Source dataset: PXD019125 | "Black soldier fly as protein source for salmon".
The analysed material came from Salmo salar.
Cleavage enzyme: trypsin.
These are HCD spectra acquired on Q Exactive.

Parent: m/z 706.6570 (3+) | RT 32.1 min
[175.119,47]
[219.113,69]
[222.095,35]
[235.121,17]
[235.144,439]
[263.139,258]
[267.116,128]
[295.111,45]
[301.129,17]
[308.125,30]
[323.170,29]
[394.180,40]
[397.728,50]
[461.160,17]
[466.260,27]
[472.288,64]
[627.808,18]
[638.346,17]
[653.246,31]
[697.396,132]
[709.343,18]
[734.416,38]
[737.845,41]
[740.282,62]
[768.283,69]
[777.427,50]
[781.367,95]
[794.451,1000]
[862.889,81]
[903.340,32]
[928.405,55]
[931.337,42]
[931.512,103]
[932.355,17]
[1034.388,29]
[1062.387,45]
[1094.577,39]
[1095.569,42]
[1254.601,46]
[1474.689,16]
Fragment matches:
| m/z | ion |
|---|---|
| 175.119 | y1 |
| 472.288 | y4 |
| 697.396 | y6 |
| 794.451 | y7 |
| 397.728 | y7(2+) |
| 931.512 | y8 |
| 466.260 | y8(2+) |
| 1094.577 | y9 |
| 1254.601 | y10 |
| 627.808 | y10(2+) |
| 709.343 | y11(2+) |
| 1474.689 | y12 |
| 737.845 | y12(2+) |
| 781.367 | y13(2+) |
| 862.889 | y14(2+) |
| 928.405 | y15(2+) |
| 263.139 | b2 |
| 394.180 | b3 |
| 777.427 | y7-NH3 |
| 235.144 | a2 |
| 235.121 | int(HP) |
| 267.116 | int(YM-CO) |
| 295.111 | int(YM) |
| 301.129 | int(YH) |
| 308.125 | int(YSG) |
| 323.170 | int(PPQ) |
| 461.160 | int(C[+57.0215]YH) |
Match: VYMYSGYC[+57.0215]YHPPQPTVR (confidence 99%)
Modifications: carbamidomethylation on C8
Monoisotopic mass: 2116.9499 Da
Precursor mass error: -0.3 ppm
Intensity explained: 85%
Bond coverage: 12 of 16
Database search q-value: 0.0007
Protein match: Bryoporin isoform X1 (LOC106607309, A0A1S3S5K1)
Order not fixed by the main ion series: V1-Y2, P12-Q13, P14-V16